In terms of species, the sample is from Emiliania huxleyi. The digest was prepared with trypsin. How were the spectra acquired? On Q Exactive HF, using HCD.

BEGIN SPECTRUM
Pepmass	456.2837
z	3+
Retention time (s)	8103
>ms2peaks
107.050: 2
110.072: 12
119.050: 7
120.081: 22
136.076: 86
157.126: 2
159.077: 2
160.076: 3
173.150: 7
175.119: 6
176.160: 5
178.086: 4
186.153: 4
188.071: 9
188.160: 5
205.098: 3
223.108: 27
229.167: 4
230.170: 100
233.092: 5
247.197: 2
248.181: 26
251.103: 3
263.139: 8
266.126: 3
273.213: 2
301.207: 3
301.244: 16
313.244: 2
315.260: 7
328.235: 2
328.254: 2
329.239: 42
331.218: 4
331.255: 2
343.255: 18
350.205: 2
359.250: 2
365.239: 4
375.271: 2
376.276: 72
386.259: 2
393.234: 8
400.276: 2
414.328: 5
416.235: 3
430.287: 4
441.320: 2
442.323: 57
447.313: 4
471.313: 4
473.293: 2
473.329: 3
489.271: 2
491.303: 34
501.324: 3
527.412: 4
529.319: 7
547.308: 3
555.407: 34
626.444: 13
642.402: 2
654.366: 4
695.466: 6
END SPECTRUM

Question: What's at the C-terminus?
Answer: K = lysine.

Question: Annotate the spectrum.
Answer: y1 +K(+229.16) = 376.276; y2 +D = 491.303; y3 +Y = 654.366; b1 +(+229.16)-V = 329.239; b2 +L = 442.323; b3 +L = 555.407; b4 +A = 626.444; y1-17 = 359.250; y2-18 = 473.293; b5-18 = 695.466; a1 = 301.244; a2 = 414.328; a3 = 527.412; int AS = 159.077; int SY-28 = 223.108; int SY-18 = 233.092; int SY = 251.103; Y immonium = 136.076; intact tag = 230.170

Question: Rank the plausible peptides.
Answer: (+229.16)-VLLASYDK(+229.16) - 0.99